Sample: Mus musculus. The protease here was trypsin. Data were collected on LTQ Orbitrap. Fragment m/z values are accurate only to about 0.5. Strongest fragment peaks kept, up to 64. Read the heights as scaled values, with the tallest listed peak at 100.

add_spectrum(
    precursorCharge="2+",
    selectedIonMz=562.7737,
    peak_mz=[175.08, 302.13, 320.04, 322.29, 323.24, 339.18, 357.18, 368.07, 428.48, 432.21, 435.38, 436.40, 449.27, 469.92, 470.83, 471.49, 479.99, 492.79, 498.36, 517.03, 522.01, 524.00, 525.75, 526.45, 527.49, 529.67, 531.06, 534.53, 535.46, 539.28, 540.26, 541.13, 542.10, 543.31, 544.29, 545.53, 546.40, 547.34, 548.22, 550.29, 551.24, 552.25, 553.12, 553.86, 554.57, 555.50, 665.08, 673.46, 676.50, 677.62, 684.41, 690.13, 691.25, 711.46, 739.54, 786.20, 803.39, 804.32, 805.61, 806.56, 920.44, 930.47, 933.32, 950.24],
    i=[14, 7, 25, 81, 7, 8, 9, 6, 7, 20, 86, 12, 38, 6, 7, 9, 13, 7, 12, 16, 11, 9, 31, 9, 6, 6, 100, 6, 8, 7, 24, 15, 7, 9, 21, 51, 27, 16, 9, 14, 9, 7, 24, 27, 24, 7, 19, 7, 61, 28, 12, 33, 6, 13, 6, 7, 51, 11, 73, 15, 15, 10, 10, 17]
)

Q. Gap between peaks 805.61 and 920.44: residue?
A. The spacing comes out at 114.83. That corresponds to aspartate (D), residue mass 115.03.

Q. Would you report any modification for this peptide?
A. Yes. The peptide carries the following: carbamidomethylation on the N-terminus and oxidation on M1.

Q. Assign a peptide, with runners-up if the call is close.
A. [+57.0215]-M[+15.9949]DELQLFR
Probability: 90%

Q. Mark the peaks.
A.
m/z 175.08: y1
m/z 322.29: y2
m/z 435.38: y3
m/z 676.50: y5
m/z 805.61: y6
m/z 920.44: y7
m/z 320.04: b2
m/z 449.27: b3
m/z 690.13: b5
m/z 803.39: b6
m/z 302.13: b2-H2O
m/z 544.29: b4-H2O
m/z 673.46: b5-NH3
m/z 553.86: precursor-H2O^2
m/z 436.40: y3 M+1
m/z 677.62: y5 M+1
m/z 691.25: b5 M+1
m/z 804.32: b6 M+1
m/z 806.56: y6 M+1

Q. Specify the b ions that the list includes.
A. b2, b3, b5 and b6.

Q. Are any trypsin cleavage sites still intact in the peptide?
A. None present.